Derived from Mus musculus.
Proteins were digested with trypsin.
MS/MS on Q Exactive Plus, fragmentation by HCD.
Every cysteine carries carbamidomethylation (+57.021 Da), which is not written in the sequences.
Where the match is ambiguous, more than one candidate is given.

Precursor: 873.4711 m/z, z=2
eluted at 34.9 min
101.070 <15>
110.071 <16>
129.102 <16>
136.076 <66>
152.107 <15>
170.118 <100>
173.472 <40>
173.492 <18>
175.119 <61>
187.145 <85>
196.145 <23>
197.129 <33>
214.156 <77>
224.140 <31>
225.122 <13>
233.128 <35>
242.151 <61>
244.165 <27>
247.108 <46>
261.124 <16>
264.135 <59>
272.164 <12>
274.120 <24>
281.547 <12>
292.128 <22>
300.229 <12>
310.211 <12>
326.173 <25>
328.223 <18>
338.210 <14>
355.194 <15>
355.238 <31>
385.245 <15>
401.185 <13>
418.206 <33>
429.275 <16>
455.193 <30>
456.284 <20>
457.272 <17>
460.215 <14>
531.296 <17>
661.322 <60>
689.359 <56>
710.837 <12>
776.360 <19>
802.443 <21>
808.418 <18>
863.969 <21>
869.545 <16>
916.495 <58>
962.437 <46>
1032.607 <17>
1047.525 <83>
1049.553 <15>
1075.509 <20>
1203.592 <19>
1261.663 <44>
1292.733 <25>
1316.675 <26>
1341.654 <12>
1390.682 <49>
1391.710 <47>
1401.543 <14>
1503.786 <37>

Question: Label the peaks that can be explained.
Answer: 101.070 imm. Q | 175.119 y1 | 225.122 b2-H2O | 272.164 int(LSA) | 328.223 a3 | 338.210 b3-H2O | 385.245 int(LSAI) | 418.206 y3 | 531.296 y4 | 689.359 y6 | 802.443 y7 | 916.495 y8 | 1047.525 y9 | 1261.663 y10 | 1503.786 y12

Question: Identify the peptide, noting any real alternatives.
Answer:
1. ELIEK[hydroxyisobutyryl]MNLSAIQDR: 90%

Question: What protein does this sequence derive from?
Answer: ADP-ribosylation factor-like protein 8A (Arl8a, Q8VEH3), residues 142 to 155.